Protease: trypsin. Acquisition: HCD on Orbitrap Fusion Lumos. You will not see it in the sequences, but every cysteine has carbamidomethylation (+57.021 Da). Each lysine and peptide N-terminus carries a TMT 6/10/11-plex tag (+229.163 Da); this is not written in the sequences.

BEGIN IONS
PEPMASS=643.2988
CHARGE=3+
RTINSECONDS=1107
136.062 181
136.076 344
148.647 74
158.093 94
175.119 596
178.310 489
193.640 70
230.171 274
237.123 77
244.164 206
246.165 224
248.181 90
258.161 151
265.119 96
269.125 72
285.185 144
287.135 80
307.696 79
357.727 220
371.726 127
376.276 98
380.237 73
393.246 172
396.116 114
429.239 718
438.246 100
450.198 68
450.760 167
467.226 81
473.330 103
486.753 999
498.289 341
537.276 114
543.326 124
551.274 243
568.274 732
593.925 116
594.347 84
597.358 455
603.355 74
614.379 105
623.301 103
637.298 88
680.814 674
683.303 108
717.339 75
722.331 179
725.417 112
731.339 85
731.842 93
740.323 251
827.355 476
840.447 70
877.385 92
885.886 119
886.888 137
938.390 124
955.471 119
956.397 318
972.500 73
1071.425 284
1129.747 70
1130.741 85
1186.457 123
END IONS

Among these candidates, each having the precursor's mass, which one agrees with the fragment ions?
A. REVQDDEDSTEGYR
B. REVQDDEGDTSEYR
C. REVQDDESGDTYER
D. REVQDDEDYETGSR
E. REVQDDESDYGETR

REVQDDESGDTYER, candidate C. Count of matched b and y ions: 15 for A, 18 for B, 22 for C, 15 for D and 16 for E.

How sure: 99%
Assigned peaks: 136.08 = imm(Y) | 158.09 = y(1)-NH3 | 175.12 = y(1) | 193.64 = b(1)²⁺ | 230.17 = tag ion | 237.12 = internal-TY-CO | 258.16 = b(2)²⁺ | 265.12 = internal-TY | 287.14 = y(2)-NH3 | 307.70 = b(3)²⁺ | 371.73 = b(4)²⁺ | 429.24 = b(5)²⁺ | 450.20 = y(3)-NH3 | 467.23 = y(3) | 486.75 = b(6)²⁺ | 498.29 = b(2)-NH3 | 551.27 = b(7)²⁺ | 568.27 = y(4) | 597.36 = b(3)-NH3 | 614.38 = b(3) | 623.30 = b(9)²⁺ | 637.30 = p-H2O³⁺ | 680.81 = b(10)²⁺ | 683.30 = y(5) | 722.33 = b(11)-H2O²⁺ | 725.42 = b(4)-NH3 | 731.34 = b(11)²⁺ | 731.84 = b(11)²⁺ 13C | 740.32 = y(6) | 827.36 = y(7) | 840.45 = b(5)-NH3 | 877.39 = b(13)²⁺ | 938.39 = y(8)-H2O | 955.47 = b(6)-NH3 | 956.40 = y(8) | 972.50 = b(6) | 1071.43 = y(9) | 1186.46 = y(10)